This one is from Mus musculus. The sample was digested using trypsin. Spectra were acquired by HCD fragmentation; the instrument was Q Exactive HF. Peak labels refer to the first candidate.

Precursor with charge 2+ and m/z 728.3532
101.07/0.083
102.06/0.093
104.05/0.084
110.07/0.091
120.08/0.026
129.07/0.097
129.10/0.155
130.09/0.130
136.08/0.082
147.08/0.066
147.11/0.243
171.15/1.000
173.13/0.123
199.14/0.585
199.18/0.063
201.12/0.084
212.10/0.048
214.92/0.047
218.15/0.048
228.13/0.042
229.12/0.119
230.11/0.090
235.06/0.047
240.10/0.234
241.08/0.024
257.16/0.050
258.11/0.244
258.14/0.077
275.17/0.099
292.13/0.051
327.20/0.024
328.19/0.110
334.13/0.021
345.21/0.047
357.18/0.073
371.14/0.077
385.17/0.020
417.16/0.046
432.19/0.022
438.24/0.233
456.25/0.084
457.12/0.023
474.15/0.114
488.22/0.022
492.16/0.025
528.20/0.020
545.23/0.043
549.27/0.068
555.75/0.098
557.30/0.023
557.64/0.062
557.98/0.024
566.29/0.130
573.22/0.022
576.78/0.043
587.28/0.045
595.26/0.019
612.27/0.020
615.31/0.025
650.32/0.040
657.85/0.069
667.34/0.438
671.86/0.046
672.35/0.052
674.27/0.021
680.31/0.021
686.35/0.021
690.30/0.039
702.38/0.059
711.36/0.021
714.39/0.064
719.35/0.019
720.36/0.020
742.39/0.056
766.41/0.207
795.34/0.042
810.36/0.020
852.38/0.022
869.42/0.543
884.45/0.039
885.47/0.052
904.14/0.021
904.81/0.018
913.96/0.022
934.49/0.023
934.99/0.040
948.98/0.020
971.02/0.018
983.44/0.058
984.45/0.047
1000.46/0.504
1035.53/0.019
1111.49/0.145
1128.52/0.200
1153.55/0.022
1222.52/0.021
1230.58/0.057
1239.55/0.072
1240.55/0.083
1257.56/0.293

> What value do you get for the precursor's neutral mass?
Taking the proton mass 1.00728 off the m/z and then multiplying by 2 gives 1454.692 Da.

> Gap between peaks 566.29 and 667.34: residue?
They sit 101.05 apart, and that matches threonine (T) (residue mass 101.05).

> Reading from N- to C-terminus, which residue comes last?
Lysine, K.

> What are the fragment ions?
{"y1 +K": 147.11, "y2 +Q": 275.17, "y3 +Y": 438.24, "y4 +Q": 566.29, "y5 +T": 667.34, "y6 +V": 766.41, "y7 +C": 869.42, "y8 +M": 1000.46, "y9 +Q": 1128.52, "y10 +E": 1257.56, "b2 +VV": 199.14, "b3 +E": 328.19, "b4 +Q": 456.25, "b5 +M": 587.28, "b6 +C": 690.30, "y1-H2O": 129.10, "y1-NH3": 130.09, "y2-H2O": 257.16, "y2-NH3": 258.14, "y4-NH3": 549.27, "y5-NH3": 650.32, "y8-NH3": 983.44, "y9-NH3": 1111.49, "y9-H2O++": 555.75, "y10-H2O": 1239.55, "a2": 171.15, "p-H2O++": 719.35, "internal VT-CO": 173.13, "internal VT": 201.12, "internal TQ-H2O": 212.10, "internal VE": 229.12, "internal TQ": 230.11, "internal MC": 235.06, "internal EQ-H2O": 240.10, "internal EQ": 258.11, "internal QY": 292.13, "internal MCV": 334.13, "internal VEQ": 357.18, "internal CVTQ": 432.19, "internal VEQM": 488.22, "internal EQMC": 492.16, "Q immonium": 101.07, "E immonium": 102.06, "M immonium": 104.05, "Y immonium": 136.08, "y10-H2O isotope": 1240.55}

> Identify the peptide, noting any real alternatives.
VVEQMCVTQYQK [very high]

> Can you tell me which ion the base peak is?
m/z 171.15, ion a2, the first 2 residues (VV), charge 1+, minus CO.

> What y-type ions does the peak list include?
y1, y2, y3, y4, y5, y6, y7, y8, y9 and y10.

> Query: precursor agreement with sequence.
m/z calculated: 728.3522. Resulting error: +1.4 ppm.